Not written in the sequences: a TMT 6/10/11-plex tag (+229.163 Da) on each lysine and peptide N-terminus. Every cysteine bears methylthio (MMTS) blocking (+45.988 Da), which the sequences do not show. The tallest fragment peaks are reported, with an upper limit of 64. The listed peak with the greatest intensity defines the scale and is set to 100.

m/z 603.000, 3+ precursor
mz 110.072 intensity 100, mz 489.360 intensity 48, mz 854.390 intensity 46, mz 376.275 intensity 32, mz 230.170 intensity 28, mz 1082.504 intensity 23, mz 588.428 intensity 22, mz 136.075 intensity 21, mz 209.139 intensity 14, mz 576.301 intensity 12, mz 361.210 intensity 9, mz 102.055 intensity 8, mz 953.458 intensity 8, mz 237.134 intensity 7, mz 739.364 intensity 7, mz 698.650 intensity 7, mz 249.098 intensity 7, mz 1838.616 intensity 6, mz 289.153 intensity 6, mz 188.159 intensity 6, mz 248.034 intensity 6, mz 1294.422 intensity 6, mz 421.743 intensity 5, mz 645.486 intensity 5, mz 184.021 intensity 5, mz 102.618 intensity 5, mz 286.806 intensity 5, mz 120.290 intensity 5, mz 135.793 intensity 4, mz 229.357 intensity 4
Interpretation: MTNYDVEHVIK
P(correct): 0.99
Monoisotopic mass: 1805.9752 Da | Backbone bonds with an ion: 9 of 10 | Source protein: Annexin (ANXA6, G1SNT8) | Location: 682-692 | Residues whose order the peaks leave open: T2-N3
Explained peaks:
immonium E: 102.06
immonium H: 110.07
immonium Y: 136.08
internal HV-CO: 209.14
tag ion: 230.17
internal HV: 237.13
b_1: 361.21
y_1: 376.28
y_2: 489.36
b_3: 576.30
y_3: 588.43
b_4: 739.36
b_5: 854.39
b_6: 953.46
b_7: 1082.50

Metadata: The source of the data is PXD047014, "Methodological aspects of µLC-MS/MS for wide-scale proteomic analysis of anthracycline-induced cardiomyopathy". Sample species: Oryctolagus cuniculus. Sample conditions: strain: New Zealand White; material: left ventricular myocardium; tmt channels: daunorubicin-treated and saline control, 3 animals each. The proteins had been digested by trypsin. Tandem mass spectra were obtained on Q Exactive by means of HCD fragmentation.